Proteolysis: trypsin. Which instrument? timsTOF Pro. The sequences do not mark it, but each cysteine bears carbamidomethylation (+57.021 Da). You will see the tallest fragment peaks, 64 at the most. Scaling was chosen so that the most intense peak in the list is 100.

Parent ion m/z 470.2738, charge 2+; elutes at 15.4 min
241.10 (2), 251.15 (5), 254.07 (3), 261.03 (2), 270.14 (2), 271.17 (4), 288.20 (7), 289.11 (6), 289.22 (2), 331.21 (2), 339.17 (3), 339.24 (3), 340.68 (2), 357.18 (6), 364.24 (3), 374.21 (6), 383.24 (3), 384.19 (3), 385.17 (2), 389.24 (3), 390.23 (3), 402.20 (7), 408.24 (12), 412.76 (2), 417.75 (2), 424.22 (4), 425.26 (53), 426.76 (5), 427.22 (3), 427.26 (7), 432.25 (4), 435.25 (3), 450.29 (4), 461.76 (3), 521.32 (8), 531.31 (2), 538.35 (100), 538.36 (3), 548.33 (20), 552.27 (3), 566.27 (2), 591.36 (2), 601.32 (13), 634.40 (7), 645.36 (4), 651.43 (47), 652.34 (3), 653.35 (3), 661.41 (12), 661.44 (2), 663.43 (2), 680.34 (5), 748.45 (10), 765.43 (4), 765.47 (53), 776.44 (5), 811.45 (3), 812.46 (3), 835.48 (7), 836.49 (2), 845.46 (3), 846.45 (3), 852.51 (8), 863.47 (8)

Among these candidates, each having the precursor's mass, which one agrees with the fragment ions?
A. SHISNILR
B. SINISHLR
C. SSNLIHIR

SSNLIHIR (C). Matched b and y ions by option: 5 for A, 6 for B and 12 for C.

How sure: fairly high
Lower-ranked matches: SSNIIHIR [very low]
Marked peaks (top candidate):
ion	m/z
y2-NH3	271.17
y2	288.20
b3	289.11
internal-LIH	364.24
b7-H2O++	374.21
y6++	383.24
b4-H2O	384.19
b4-NH3	385.17
b4	402.20
y3-NH3	408.24
y7-H2O++	417.75
y3	425.26
y7++	426.76
p-NH3++	461.76
y4-NH3	521.32
y4	538.35
y5-NH3	634.40
y5	651.43
b6	652.34
y6-NH3	748.45
b7	765.43
y6	765.47
y7-NH3	835.48
y7	852.51